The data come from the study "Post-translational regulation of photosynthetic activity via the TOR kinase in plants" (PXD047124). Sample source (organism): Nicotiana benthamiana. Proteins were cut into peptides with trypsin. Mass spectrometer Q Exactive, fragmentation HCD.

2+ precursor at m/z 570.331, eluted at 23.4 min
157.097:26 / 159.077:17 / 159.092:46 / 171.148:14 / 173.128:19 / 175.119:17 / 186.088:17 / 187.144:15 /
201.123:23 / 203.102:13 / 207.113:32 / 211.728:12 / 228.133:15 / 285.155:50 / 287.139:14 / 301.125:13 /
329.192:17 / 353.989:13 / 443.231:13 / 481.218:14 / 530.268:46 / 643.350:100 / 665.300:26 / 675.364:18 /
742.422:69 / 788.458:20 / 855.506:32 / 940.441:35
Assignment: GVQLVLSNPGR - 99%
Theoretical neutral mass: 1138.6459 Da | Share of listed intensity explained: 57% | Cleavages seen: 8 of 10 | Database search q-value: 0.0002
Peak identities:
y6	643.350
y7	742.422
b3	285.155
y5	530.268
y8	855.506
b2	157.097
int(LS)	201.123
int(LS-CO)	173.128
y3	329.192
y1	175.119
int(VQ)	228.133
y4	443.231